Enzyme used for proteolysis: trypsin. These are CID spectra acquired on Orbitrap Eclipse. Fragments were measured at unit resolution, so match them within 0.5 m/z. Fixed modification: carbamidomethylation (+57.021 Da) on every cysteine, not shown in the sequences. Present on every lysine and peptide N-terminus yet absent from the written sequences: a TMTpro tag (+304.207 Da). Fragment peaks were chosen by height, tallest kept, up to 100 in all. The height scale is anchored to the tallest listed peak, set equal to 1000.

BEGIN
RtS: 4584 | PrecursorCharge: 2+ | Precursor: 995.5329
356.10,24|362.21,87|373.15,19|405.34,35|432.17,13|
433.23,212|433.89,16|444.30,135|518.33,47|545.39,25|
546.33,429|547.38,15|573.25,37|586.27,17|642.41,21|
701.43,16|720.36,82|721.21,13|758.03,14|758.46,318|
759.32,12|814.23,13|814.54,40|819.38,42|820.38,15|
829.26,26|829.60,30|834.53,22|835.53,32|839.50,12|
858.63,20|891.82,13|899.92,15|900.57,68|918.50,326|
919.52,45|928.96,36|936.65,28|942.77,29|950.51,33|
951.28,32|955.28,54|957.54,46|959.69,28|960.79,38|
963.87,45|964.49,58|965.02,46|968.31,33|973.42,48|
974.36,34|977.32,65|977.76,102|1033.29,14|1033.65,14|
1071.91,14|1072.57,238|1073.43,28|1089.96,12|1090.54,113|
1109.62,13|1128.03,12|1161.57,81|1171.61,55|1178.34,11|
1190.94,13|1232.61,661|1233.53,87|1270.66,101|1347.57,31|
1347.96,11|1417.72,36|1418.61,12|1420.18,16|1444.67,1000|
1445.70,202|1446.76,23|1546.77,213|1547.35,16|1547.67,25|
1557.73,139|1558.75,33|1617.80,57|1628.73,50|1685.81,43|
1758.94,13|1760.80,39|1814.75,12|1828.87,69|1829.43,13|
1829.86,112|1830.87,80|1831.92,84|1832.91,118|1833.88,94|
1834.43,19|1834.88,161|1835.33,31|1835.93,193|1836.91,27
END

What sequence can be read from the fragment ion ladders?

The precursor m/z of 995.5329 at charge 2+ translates to a neutral mass of 1989.051 Da.

y ions read from the C-terminal end; the starting point is water plus a proton (19.018):
y 444.30: +425.28 = a stretch that the mass alone does not identify
y 573.25: +128.95 = E
y 720.36: +147.11 = F
y 819.38: +99.02 = V
y 918.50: +99.12 = V
y 1090.54: +172.04 = perhaps A + T, or D + G (order unknown)
y 1161.57: +71.03 = A
y 1232.61: +71.04 = A
y 1347.57: +114.96 = D
y 1444.67: +97.10 = P
y 1557.73: +113.06 = L/I
y 1628.73: +71.00 = A
From the last y ion to the whole peptide (MH+): 361.33 = G with the terminal +304.21

b ladder as read from the N-terminus, with a proton (1.007) as the base:
b1 362.21: +361.20 = G with the terminal +304.21
b2 433.23: +71.02 = A
b3 546.33: +113.10 = L/I
b5 758.46: +212.13 = perhaps D + P, or L/I + V (order unknown)
b6 829.60: +71.14 = A
b 957.54: +127.94 = perhaps Q, or A + G (order unknown)
b 1072.57: +115.03 = D
b 1171.61: +99.04 = V
b 1270.66: +99.05 = V
b 1417.72: +147.06 = F
b 1546.77: +129.05 = E
b 1617.80: +71.03 = A
From the end of the b ladder to the whole peptide (MH+, less water): 354.25 = a stretch that the mass alone does not identify

From b 957.54, y 1090.54 and the neutral mass: 57.01 = G

Putting the steps together: GALPDAAGDVVFEA{354.25}. This is not a full sequence. Leu and Ile weigh the same, so both are written L.

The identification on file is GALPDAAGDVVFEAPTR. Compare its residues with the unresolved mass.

354.25: PTR, 354.202 by calculation
Calculated mass 1989.049 Da; observed 1989.051 Da.

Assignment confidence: very strong
Fragment matches:
444.30: y4
573.25: y5
720.36: y6
819.38: y7
918.50: y8
1090.54: y10
1161.57: y11
1232.61: y12
1347.57: y13
1444.67: y14
1557.73: y15
1628.73: y16
362.21: b1
433.23: b2
546.33: b3
758.46: b5
829.60: b6
957.54: b8
1072.57: b9
1171.61: b10
1270.66: b11
1417.72: b12
1546.77: b13
1617.80: b14
356.10: y3-17
405.34: a2
518.33: a3
547.38: b3 13C
721.21: y6 13C
759.32: b5 13C
820.38: y7 13C
919.52: y8 13C
1233.53: y12 13C
1418.61: b12 13C
1445.70: y14 13C
1558.75: y15 13C